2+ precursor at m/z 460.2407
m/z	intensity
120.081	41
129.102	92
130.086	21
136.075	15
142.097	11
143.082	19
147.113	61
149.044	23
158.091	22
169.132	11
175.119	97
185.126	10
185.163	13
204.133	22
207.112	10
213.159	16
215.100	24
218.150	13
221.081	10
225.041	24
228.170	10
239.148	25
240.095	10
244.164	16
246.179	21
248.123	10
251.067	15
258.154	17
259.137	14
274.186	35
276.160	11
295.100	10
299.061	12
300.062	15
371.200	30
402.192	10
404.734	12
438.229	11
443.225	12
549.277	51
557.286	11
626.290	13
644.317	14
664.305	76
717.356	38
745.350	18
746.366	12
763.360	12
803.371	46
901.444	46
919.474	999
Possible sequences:
1. VRDWSTR | 99%
Precursor mass error: -0.3 ppm
Bond coverage: 5 of 6
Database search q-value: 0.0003
Stretches of unproven order: V1-R2
Labelled peaks: {"158.091": "y1-NH3", "175.119": "y1", "239.148": "b2-NH3", "258.154": "y2-H2O", "259.137": "y2-NH3", "371.200": "b3", "402.192": "y6-NH3++", "549.277": "y4", "557.286": "b4", "644.317": "b5", "664.305": "y5", "745.350": "b6", "803.371": "y6-NH3", "919.474": "parent"}

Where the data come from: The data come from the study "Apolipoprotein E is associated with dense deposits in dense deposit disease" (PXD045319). The biological source of the sample is Homo sapiens. The protein sample was treated with trypsin for digestion.